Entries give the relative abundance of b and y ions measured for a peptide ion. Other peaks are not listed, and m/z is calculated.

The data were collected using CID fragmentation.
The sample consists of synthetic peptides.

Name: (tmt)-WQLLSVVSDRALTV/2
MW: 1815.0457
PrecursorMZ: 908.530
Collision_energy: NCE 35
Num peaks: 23
381.211 2 y7^2+
416.250 47 b1
544.308 88 b2
559.356 100 y5
657.392 88 b3
674.383 8 y6
707.406 27 b10^2+
742.925 27 b11^2+
761.415 41 y7
770.476 81 b4
799.467 92 b12^2+
849.991 69 b13^2+
857.508 45 b5
860.484 55 y8
956.577 33 b6
959.552 27 y9
1046.584 92 y10
1055.645 56 b7
1142.677 14 b8
1159.668 64 y11
1257.704 67 b9
1272.752 44 y12
1400.811 42 y13

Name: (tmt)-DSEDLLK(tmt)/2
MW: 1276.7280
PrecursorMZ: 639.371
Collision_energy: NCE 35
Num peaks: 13
345.197 20 b1
359.239 1 y4^2+
376.276 33 y1
432.229 4 b2
489.360 18 y2
561.272 24 b3
602.444 100 y3
676.299 99 b4
717.471 19 y4
789.383 21 b5
846.513 6 y5
902.467 22 b6
933.545 25 y6

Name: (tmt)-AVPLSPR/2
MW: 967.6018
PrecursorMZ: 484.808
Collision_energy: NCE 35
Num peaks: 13
175.119 14 y1
272.172 10 y2
285.174 1 y5^2+
301.207 56 b1
359.204 4 y3
400.276 95 b2
472.288 8 y4
497.328 4 b3
569.341 100 y5
610.413 31 b4
668.409 34 y6
697.445 69 b5
794.497 6 b6

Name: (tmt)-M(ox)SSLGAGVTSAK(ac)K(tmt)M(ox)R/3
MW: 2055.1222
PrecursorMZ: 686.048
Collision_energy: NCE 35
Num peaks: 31
322.154 6 y2
340.210 2 y3^2+
377.206 20 b1
460.781 8 y5^2+
464.238 9 b2
504.297 20 y6^2+
551.270 15 b3
554.821 26 y7^2+
632.866 29 y9^2+
664.354 21 b4
668.384 17 y10^2+
679.412 3 y3
696.895 22 y11^2+
721.375 31 b5
753.437 21 y12^2+
792.412 23 b6
796.953 89 y13^2+
840.469 100 y14^2+
849.434 61 b7
867.995 52 b13^2+
920.555 26 y5
941.513 62 b14^2+
948.502 23 b8
1007.587 10 y6
1049.550 7 b9
1108.635 18 y7
1136.582 3 b10
1207.619 3 b11
1264.724 3 y9
1377.724 1 b12
1392.783 2 y11

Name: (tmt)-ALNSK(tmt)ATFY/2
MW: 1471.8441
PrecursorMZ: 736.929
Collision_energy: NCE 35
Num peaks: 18
301.207 15 b1
329.150 3 y2
414.291 10 b2
473.266 12 y6^2+
486.816 21 b5^2+
522.334 34 b6^2+
528.334 11 b3
572.858 67 b7^2+
586.829 2 y8^2+
615.366 8 b4
646.392 100 b8^2+
858.492 5 y5
945.524 12 y6
972.624 3 b5
1043.661 3 b6
1059.567 20 y7
1144.709 3 b7
1172.651 17 y8

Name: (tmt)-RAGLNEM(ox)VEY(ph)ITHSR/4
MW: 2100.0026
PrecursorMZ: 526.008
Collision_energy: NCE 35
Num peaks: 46
175.119 9 y1
193.639 1 b1^2+
200.109 5 y3^2+
229.158 2 b2^2+
250.632 9 y4^2+
257.669 2 b3^2+
262.151 12 y2
286.129 2 y6^3+
307.174 5 y5^2+
314.211 2 b4^2+
329.143 5 y7^3+
362.166 3 y8^3+
371.232 14 b5^2+
386.271 4 b1
399.210 24 y3
411.177 6 y9^3+
428.689 26 y6^2+
435.753 16 b6^2+
454.192 10 y10^3+
457.308 6 b2
492.206 6 y11^3+
493.211 27 y7^2+
500.258 100 y4
509.271 56 b7^2+
514.330 22 b3
542.745 6 y8^2+
558.805 32 b8^2+
572.587 4 y14^3+
613.342 20 y5
616.263 6 y9^2+
623.327 75 b9^2+
627.414 4 b4
642.971 7 b14^3+
680.784 3 y10^2+
737.805 2 y11^2+
741.457 2 b5
744.841 46 b10^2+
794.347 3 y12^2+
801.383 10 b11^2+
822.858 2 y13^2+
851.907 2 b12^2+
856.371 15 y6
858.377 2 y14^2+
870.500 1 b6
985.414 2 y7
1017.535 1 b7

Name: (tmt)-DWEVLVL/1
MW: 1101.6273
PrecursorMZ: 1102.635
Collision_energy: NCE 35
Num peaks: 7
345.197 3 b1
531.276 4 b2
660.319 28 b3
758.445 2 y6
759.387 42 b4
872.472 88 b5
971.540 100 b6

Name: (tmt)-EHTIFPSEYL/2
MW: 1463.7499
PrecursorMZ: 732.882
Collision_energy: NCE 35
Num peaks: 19
295.165 3 y2
359.213 2 b1
429.240 5 b5^2+
477.766 3 b6^2+
496.272 4 b2
511.240 2 y4
521.282 3 b7^2+
553.779 1 y9^2+
585.803 59 b8^2+
597.319 6 b3
608.293 55 y5
667.335 76 b9^2+
710.403 45 b4
755.361 30 y6
857.472 100 b5
868.445 1 y7
954.525 1 b6
1041.557 2 b7
1170.599 6 b8